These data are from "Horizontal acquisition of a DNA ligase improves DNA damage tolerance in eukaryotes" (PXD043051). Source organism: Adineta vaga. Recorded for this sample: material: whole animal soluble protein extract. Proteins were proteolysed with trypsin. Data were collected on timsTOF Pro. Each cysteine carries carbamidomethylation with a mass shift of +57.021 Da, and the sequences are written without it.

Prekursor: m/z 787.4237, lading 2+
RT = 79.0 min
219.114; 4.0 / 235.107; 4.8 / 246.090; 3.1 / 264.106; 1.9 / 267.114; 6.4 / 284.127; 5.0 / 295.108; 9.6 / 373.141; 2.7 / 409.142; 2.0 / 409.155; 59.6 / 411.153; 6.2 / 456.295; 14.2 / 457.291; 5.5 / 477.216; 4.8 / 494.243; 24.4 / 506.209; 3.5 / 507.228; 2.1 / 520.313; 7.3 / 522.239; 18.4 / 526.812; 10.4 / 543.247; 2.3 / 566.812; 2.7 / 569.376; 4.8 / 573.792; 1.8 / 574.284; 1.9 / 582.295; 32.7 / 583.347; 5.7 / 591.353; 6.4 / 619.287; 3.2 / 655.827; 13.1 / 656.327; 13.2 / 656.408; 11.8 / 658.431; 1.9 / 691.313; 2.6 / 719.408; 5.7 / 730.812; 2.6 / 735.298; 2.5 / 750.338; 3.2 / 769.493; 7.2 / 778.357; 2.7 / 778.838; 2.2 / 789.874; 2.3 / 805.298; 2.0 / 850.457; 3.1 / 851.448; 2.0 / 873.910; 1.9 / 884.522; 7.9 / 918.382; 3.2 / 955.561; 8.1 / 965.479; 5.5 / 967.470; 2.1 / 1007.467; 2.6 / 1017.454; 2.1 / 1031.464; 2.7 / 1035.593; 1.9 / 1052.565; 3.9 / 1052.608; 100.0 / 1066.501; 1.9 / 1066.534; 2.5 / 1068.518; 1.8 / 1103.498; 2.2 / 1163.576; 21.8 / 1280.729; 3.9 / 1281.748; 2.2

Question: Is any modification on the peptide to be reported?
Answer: No, none.

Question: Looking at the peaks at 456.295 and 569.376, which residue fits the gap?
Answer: Observed difference: 113.081. Matching residue: leucine or isoleucine (L/I). Residue mass: 113.084.

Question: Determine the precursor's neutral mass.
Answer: The neutral mass is 1572.833 Da, from (m/z − 1.00728) × 2.

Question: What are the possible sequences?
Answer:
* YMNIPADISLPAIR (confidence 99%)

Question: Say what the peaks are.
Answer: 456.30 = y4, 569.38 = y5, 656.41 = y6, 769.49 = y7, 884.52 = y8, 955.56 = y9, 1052.61 = y10, 526.81 = y10^2+, 583.35 = y11^2+, 295.11 = b2, 409.16 = b3, 522.24 = b4, 619.29 = b5, 1035.59 = y10-NH3, 267.11 = a2, 494.24 = a4, 246.09 = internal MN

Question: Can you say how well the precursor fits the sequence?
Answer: theoretical_mz=787.4240; error=-0.4 ppm.

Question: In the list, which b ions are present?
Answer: b2, b3, b4 and b5.